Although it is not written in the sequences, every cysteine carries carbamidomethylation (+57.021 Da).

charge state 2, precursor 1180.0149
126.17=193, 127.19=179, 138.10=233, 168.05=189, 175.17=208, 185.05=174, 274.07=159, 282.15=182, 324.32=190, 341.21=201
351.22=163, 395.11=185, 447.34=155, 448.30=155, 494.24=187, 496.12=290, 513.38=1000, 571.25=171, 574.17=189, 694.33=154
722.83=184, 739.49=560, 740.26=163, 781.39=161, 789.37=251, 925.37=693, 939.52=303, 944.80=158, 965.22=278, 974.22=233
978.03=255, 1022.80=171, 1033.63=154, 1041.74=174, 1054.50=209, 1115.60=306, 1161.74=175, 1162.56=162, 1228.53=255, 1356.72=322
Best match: EEGPPPPSPDGASSDAEPEPPSGR
Match confidence: 0.90
Competing matches: -
Formula: C98H147N27O41
Calculated monoisotopic mass: 2358.0248 Da
Precursor mass error: -4.0 ppm
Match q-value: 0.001
Protein match: Structural maintenance of chromosomes protein 4 (SMC4, Q9NTJ3)
Observed mass: 2358.015 Da
Order not shown by the fragments: E2-G3, P6-D10, G11-A12, A16-E17, P18-E19, P20-G23
Peak identities: {"513.38": "y5", "925.37": "y19^2", "739.49": "y7", "1356.72": "y14", "1115.60": "y23^2", "939.52": "y9", "965.22": "y20-H2O^2", "1228.53": "y12", "974.22": "y20^2", "1054.50": "y10", "175.17": "y1", "395.11": "b4-H2O", "1022.80": "y21^2"}

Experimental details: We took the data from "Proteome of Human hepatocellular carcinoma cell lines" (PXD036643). Species of origin: Homo sapiens. Proteomic profiling of nine commonly used hepatocellular carcinoma cell lines, with each cell line's digest fractionated by high-pH reversed-phase chromatography into six fractions and analysed by data-dependent LC-MS/MS. The aim is a proteome overview of the cell lines and a spectral library for DIA quantification. The runs here are the six fractions of one replicate of the HCCLM3 cell line. Conditions of this sample: run type: fraction series; strain: HCCLM3; material: cultured cells; health: hepatocellular carcinoma; medium: DMEM with 10% fetal bovine serum; extract: whole-cell lysate tryptic peptides, high-pH reversed-phase fractionated; fraction: 1. Digestion was done with trypsin. Instrument used: Q Exactive HF. Fragmentation used: HCD. MS2 resolution: low (0.5 m/z tolerance).